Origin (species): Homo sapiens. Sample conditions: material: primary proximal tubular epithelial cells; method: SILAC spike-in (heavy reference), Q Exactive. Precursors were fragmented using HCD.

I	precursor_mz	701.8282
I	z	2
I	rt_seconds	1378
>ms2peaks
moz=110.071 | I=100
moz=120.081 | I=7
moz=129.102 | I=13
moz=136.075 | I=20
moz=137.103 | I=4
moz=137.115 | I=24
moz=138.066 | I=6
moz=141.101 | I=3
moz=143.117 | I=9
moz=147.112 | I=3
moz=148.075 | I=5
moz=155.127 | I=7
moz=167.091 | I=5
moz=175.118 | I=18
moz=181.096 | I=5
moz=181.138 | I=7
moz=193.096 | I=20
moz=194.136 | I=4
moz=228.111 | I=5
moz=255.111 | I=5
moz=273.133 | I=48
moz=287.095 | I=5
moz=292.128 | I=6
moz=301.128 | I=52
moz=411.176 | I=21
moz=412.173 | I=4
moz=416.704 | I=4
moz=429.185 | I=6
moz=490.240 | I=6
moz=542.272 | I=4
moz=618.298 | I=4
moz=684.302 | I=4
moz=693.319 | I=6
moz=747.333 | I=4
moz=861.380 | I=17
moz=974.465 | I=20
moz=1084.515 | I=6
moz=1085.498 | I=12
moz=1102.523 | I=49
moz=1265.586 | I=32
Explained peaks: 110.071 [imm. H], 301.128 [b2], 1102.523 [y8], 273.133 [a2], 1265.586 [y9], 411.176 [b3-H2O], 136.075 [imm. Y], 974.465 [y7], 175.118 [y1], 861.380 [y6], 1085.498 [y8-NH3], 292.128 [internal YQ], 490.240 [y3], 429.185 [b3], 1084.515 [y8-H2O], 618.298 [y4], 747.333 [y5], 542.272 [b4]
Putative peptide: HYQINQ(deam)QWER (fairly confident); HYQIN(deam)QQWER (doubtful)
The fragments leave the site open.
Calculated mass: 1401.6426 Da
Matched intensity: 73%
Backbone bonds with an ion: 8 of 9
Organism: Homo sapiens
Order not fixed by the main ion series: W8-E9